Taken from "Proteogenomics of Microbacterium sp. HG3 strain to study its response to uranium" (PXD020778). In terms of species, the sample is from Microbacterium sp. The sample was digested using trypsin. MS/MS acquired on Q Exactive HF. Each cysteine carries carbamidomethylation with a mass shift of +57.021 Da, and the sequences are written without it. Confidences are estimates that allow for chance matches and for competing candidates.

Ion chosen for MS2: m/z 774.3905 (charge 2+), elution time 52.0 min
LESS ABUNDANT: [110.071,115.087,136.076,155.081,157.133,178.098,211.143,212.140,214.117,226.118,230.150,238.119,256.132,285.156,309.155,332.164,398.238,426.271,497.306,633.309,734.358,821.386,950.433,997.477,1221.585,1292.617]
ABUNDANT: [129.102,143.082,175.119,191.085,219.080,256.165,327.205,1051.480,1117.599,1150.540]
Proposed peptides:
- AALAAVTESTGWQSR, 90%
Calculated mass: 1546.7740 Da
Matched intensity: 48%
Backbone bonds with an ion: 10 of 14
Neutral mass: 1546.766 Da
Assigned peaks: a2 at 115.087; b2 at 143.082; y1 at 175.119; b3 at 256.165; b4 at 327.205; b5 at 398.238; b6 at 497.306; y5 at 633.309; y6 at 734.358; y7 at 821.386; y8 at 950.433; y9 at 1051.480; y10 at 1150.540; y11 at 1221.585; y12 at 1292.617